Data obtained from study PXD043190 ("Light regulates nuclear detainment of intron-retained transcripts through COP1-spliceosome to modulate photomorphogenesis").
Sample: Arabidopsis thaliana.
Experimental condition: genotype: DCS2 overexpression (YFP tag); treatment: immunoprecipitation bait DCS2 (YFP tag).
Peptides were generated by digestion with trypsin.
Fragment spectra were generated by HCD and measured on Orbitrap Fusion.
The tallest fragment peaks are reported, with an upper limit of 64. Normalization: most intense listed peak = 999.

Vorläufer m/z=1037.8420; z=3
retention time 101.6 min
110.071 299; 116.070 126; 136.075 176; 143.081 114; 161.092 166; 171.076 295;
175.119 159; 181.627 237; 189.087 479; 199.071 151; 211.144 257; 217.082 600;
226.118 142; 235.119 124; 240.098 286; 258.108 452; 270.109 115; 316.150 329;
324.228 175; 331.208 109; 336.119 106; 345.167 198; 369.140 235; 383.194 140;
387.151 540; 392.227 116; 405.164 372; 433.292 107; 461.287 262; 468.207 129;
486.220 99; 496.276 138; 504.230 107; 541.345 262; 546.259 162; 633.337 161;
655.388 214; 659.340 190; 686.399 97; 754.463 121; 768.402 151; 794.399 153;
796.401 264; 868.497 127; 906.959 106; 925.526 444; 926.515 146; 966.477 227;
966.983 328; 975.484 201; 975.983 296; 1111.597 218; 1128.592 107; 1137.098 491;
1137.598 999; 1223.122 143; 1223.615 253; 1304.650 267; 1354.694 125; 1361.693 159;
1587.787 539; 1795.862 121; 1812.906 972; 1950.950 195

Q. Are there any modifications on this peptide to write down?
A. No, none to report.

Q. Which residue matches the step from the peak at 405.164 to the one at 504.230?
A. The distance between the peaks is 99.066, which fits the residue mass of valine (V), 99.068.

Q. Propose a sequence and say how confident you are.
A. STSEVYGDPLIHPQPESYWGNVNPIGVR, high

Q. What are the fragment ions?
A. 110.071 [immonium H], 136.075 [immonium Y], 161.092 [a2], 171.076 [b2-H2O], 175.119 [y1], 189.087 [b2], 199.071 [int SE-H2O], 211.144 [int PL], 217.082 [int SE], 226.118 [int PQ], 235.119 [int HP], 258.108 [b3-H2O], 270.109 [int GDP], 316.150 [int SEV], 324.228 [int PLI], 331.208 [y3], 336.119 [int YGD], 383.194 [int GDPL], 387.151 [b4-H2O], 405.164 [b4], 461.287 [int PLIH], 486.220 [b5-H2O], 504.230 [b5], 541.345 [y5], 655.388 [y6], 686.399 [int PLIHPQ], 754.463 [y7], 794.399 [y14++], 868.497 [y8], 906.959 [y16++], 925.526 [y9], 966.477 [y17-H2O++], 966.983 [y17-NH3++], 975.484 [y17++], 975.983 [y17++ M+1], 1111.597 [y10], 1128.592 [y20-NH3++], 1137.098 [y20++], 1137.598 [y20++ M+1], 1223.122 [y22++], 1223.615 [y22++ M+1], 1304.650 [y23++], 1361.693 [y12], 1587.787 [y14], 1795.862 [y16-NH3], 1812.906 [y16]

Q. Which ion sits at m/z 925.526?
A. m/z 925.526 corresponds to y9, i.e. the last 9 residues (GNVNPIGVR), charge 1+.

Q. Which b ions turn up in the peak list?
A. b2, b4 and b5.

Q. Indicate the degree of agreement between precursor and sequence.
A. Calc. m/z 1037.8439, error -1.8 ppm.